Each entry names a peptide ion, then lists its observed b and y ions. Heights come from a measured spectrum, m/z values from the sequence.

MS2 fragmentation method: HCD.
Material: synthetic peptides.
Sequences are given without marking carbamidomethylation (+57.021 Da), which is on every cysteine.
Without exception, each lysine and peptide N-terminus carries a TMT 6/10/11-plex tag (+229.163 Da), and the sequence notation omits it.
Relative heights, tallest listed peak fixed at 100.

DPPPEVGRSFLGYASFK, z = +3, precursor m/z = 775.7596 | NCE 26
345.197: 93 "b1" | 376.276: 11 "y1" |
442.250: 6 "b2" | 523.344: 4 "y2" |
539.303: 5 "b3" | 582.814: 1 "b9^2+" |
610.376: 8 "y3" | 681.413: 8 "y4" |
712.890: 1 "b11^2+" | 731.406: 1 "y11^2+" |
765.398: 8 "b5" | 780.940: 12 "y12^2+" |
822.933: 1 "b13^2+" | 844.477: 3 "y5" |
845.462: 2 "y13^2+" | 858.451: 1 "b14^2+" |
864.466: 5 "b6" | 893.988: 11 "y14^2+" |
901.498: 11 "y6" | 901.967: 1 "b15^2+" |
921.488: 1 "b7" | 942.514: 17 "y15^2+" |
991.041: 100 "y16^2+" | 1014.582: 3 "y7" |
1077.589: 1 "b8" | 1161.651: 2 "y8" |
1248.683: 3 "y9"

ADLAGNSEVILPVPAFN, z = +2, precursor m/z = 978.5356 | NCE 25
280.129: 13 "y2" | 351.166: 1 "y3" |
416.234: 1 "b2" | 448.219: 100 "y4" |
547.287: 1 "y5" | 644.340: 33 "y6" |
657.377: 4 "b5" | 757.424: 15 "y7" |
771.420: 2 "b6" | 870.508: 1 "y8" |
987.494: 5 "b8" | 1086.563: 12 "b9" |
1199.647: 22 "b10" | 1312.731: 33 "b11" |
1508.852: 17 "b13"

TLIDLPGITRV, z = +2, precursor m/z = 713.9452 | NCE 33
274.187: 1 "y2" | 331.218: 17 "b1" |
375.235: 2 "y3" | 444.302: 15 "b2" |
545.341: 1 "y5" | 557.386: 11 "b3" |
642.393: 17 "y6" | 655.406: 16 "b10^2+" |
672.413: 100 "b4" | 755.477: 92 "y7" |
785.497: 20 "b5" | 870.504: 8 "y8" |
939.571: 7 "b7" | 983.588: 7 "y9" |
1052.655: 4 "b8" | 1096.672: 8 "y10" |
1153.703: 1 "b9"

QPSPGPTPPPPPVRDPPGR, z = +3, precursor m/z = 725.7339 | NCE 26
175.119: 5 "y1" | 329.193: 2 "y3" |
358.229: 28 "b1" | 426.246: 100 "y4" |
455.282: 1 "b2" | 542.314: 10 "b3" |
544.304: 1 "y10^2+" | 592.830: 2 "y11^2+" |
641.357: 4 "y12^2+" | 696.388: 8 "b5" |
697.374: 2 "y6" | 817.444: 3 "y16^2+" |
817.964: 3 "b14^2+" | 860.960: 1 "y17^2+" |
875.478: 43 "b15^2+" | 893.495: 1 "y8" |
894.488: 10 "b7" | 909.487: 6 "y18^2+" |
990.548: 1 "y9" | 1001.041: 1 "b18^2+" |
1087.601: 2 "y10" | 1088.594: 1 "b9" |
1184.653: 3 "y11" | 1185.646: 1 "b10" |
1281.706: 1 "y12"

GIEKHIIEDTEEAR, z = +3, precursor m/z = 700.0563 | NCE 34
175.119: 55 "y1" | 246.156: 97 "y2" |
287.192: 13 "b1" | 375.199: 21 "y3" |
400.276: 10 "b2" | 443.792: 24 "b4^2+" |
504.241: 3 "y4" | 512.321: 100 "b5^2+" |
529.318: 22 "b3" | 568.863: 56 "b6^2+" |
605.289: 67 "y5" | 625.405: 23 "b7^2+" |
689.927: 16 "b8^2+" | 720.316: 16 "y6" |
747.440: 38 "b9^2+" | 785.425: 10 "y11^2+" |
797.964: 5 "b10^2+" | 849.358: 14 "y7" |
849.947: 2 "y12^2+" | 862.485: 13 "b11^2+" |
927.006: 14 "b12^2+" | 962.443: 34 "y8" |
1023.635: 2 "b5" | 1075.527: 13 "y9" |
1212.585: 4 "y10"

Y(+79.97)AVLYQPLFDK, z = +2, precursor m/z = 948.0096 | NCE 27
376.276: 97 "y1" | 473.200: 15 "b1" |
491.303: 20 "y2" | 544.237: 14 "b2" |
638.371: 18 "y3" | 643.305: 41 "b3" |
751.455: 4 "y4" | 756.389: 45 "b4" |
848.508: 100 "y5" | 919.453: 48 "b5" |
976.567: 34 "y6" | 1047.511: 78 "b6" |
1139.630: 28 "y7" | 1252.714: 21 "y8" |
1257.648: 7 "b8" | 1351.782: 5 "y9" |
1404.717: 5 "b9" | 1422.819: 7 "y10" |
1519.744: 26 "b10"

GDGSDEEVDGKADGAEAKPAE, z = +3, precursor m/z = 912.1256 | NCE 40
148.060: 2 "y1" | 219.098: 10 "y2" |
287.192: 21 "b1" | 316.150: 31 "y3" |
402.219: 100 "b2" | 459.240: 10 "b3" |
546.272: 11 "b4" | 661.299: 75 "b5" |
673.408: 23 "y4" | 744.445: 17 "y5" |
774.383: 11 "b11^2+" | 790.342: 23 "b6" |
801.449: 31 "y12^2+" | 809.902: 5 "b12^2+" |
867.415: 29 "b13^2+" | 873.488: 8 "y6" |
895.926: 5 "b14^2+" | 919.384: 32 "b7" |
931.444: 6 "b15^2+" | 973.018: 1 "y15^2+" |
995.966: 12 "b16^2+" | 1001.547: 20 "y8" |
1018.453: 12 "b8" | 1031.484: 6 "b17^2+" |
1037.539: 3 "y16^2+" | 1116.573: 4 "y9" |
1133.480: 45 "b9" | 1167.079: 2 "y19^2+" |
1187.611: 4 "y10" | 1190.501: 3 "b10"

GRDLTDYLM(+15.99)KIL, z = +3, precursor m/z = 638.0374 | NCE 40
132.102: 1 "y1" | 222.150: 3 "b2^2+" |
245.186: 1 "y2" | 279.664: 20 "b3^2+" |
336.206: 1 "b4^2+" | 386.729: 3 "b5^2+" |
444.243: 100 "b6^2+" | 525.775: 15 "b7^2+" |
558.320: 4 "b3" | 582.317: 8 "b8^2+" |
602.444: 10 "y3" | 655.834: 2 "b9^2+" |
671.404: 1 "b4" | 749.479: 1 "y4" |
772.451: 2 "b5" | 887.478: 13 "b6" |
1050.542: 3 "b7" | 1163.626: 3 "b8"

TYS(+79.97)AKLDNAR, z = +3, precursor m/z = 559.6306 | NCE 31
175.119: 58 "y1" | 246.156: 18 "y2" |
331.218: 16 "b1" | 360.199: 100 "y3" |
473.288: 13 "y6^2+" | 475.226: 10 "y4" |
494.281: 13 "b2" | 508.806: 66 "y7^2+" |
545.291: 15 "b5^2+" | 588.310: 12 "y5" |
659.346: 17 "b7^2+" | 716.368: 5 "b8^2+" |
751.886: 8 "b9^2+"

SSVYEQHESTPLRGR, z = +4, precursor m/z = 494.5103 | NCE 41
175.119: 62 "y1" | 232.140: 11 "y2" |
299.693: 15 "y5^2+" | 317.202: 13 "b1" |
350.217: 7 "y6^2+" | 351.525: 16 "y9^3+" |
393.733: 43 "y7^2+" | 404.234: 79 "b2" |
458.254: 66 "y8^2+" | 503.303: 100 "b3" |
526.783: 34 "y9^2+" | 590.813: 11 "y10^2+" |
598.378: 8 "y5" | 655.334: 16 "y11^2+" |
666.366: 48 "b4" | 736.866: 5 "y12^2+" |
786.458: 7 "y7" | 795.409: 31 "b5" |
923.467: 10 "b6"

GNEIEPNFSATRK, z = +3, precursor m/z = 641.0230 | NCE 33
376.276: 14 "y1" | 530.277: 29 "b3" |
575.333: 100 "y8^2+" | 643.361: 14 "b4" |
772.404: 43 "b5" | 773.397: 14 "b12^2+"

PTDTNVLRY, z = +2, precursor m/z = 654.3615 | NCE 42
182.081: 5 "y1" | 338.182: 8 "y2" |
428.271: 8 "b2" | 451.266: 6 "y3" |
543.298: 53 "b3" | 550.335: 5 "y4" |
563.825: 5 "b8^2+" | 644.345: 25 "b4" |
664.378: 6 "y5" | 758.388: 100 "b5" |
765.425: 66 "y6" | 857.457: 30 "b6" |
880.452: 8 "y7" | 970.541: 17 "b7" |
981.500: 6 "y8"

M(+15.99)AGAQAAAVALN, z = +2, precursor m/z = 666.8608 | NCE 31
133.061: 47 "y1" | 246.145: 42 "y2" |
317.182: 16 "y3" | 416.250: 5 "y4" |
576.301: 11 "b4" | 704.360: 26 "b5" |
775.397: 26 "b6" | 846.434: 32 "b7" |
917.471: 100 "b8" | 1016.540: 26 "b9" |
1087.577: 21 "b10"